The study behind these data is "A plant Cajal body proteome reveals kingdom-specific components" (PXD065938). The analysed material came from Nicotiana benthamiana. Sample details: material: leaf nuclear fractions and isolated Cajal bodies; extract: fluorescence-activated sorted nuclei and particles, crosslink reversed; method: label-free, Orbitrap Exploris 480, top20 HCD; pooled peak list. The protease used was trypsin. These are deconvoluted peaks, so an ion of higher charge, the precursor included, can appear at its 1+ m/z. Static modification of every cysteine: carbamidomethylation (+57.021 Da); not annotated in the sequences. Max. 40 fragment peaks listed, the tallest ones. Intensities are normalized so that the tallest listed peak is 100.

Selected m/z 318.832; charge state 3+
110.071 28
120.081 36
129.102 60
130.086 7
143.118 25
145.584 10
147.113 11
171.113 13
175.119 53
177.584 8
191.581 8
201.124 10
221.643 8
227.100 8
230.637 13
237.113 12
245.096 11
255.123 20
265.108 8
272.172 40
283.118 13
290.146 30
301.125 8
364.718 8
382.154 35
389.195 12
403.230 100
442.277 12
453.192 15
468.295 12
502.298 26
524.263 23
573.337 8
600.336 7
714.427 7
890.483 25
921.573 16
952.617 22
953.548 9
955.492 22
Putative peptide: [Delta:H(2)C(2)]-AM[Oxidation]HAVIDR (0.85)
Mods: an acetaldehyde adduct on the N-terminus and oxidation on M2
Theoretical neutral mass: 953.4753 Da
Backbone bonds with an ion: 6 of 7
From protein: Ribulose bisphosphate carboxylase large chain (rbcL, Q3C1J4)
Residues: 296-303
Peak labels:
m/z 175.119: y1
m/z 290.146: y2
m/z 403.230: y3
m/z 502.298: y4
m/z 573.337: y5
m/z 245.096: b2
m/z 382.154: b3
m/z 191.581: b3++
m/z 453.192: b4
m/z 227.100: b4++
m/z 389.195: b4-CH4SO
m/z 143.118: internal AV-CO
m/z 171.113: internal AV
m/z 110.071: Imm-H